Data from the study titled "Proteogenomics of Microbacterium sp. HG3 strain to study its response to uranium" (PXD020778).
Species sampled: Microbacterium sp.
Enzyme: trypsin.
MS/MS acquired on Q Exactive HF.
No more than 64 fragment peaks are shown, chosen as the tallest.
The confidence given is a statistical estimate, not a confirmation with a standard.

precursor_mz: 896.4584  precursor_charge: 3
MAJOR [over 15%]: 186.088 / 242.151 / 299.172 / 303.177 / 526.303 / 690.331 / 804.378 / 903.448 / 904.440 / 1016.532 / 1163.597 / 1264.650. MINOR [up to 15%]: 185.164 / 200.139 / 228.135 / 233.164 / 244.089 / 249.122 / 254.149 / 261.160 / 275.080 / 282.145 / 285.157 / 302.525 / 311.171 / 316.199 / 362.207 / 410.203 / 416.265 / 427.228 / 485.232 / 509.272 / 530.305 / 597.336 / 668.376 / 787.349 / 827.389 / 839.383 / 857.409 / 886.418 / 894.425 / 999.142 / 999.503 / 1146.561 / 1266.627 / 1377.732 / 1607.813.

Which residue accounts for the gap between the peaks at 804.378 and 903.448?
They sit 99.070 apart, and that matches valine (V) (residue mass 99.068).

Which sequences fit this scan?
GQLQVAANEGLDNLTFIVNC(cam)NLQR (prob. 99%)

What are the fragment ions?
903.45 y7 | 804.38 y6 | 186.09 b2 | 1163.60 y9 | 1016.53 y8 | 1264.65 y10 | 299.17 b3 | 690.33 y5 | 242.15 internal QL | 526.30 b5 | 303.18 y2 | 597.34 b6 | 233.16 internal FI-28 | 530.31 y4 | 787.35 y6-17 | 886.42 y7-17 | 999.50 y8-17 | 410.20 b4-17 | 668.38 b7 | 416.27 y3 | 261.16 internal FI | 427.23 b4 | 509.27 b5-17 | 249.12 internal TF | 362.21 internal LTF | 282.15 b3-17 | 228.14 internal QV | 275.08 internal NC(cam) | 1377.73 y11 | 894.43 b9-17 | 200.14 internal QV-28

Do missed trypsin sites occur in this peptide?
None.

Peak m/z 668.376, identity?
At m/z 668.376: b7, corresponding to the first 7 residues (GQLQVAA), charge 1+.

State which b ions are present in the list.
b2, b3, b4, b5, b6 and b7.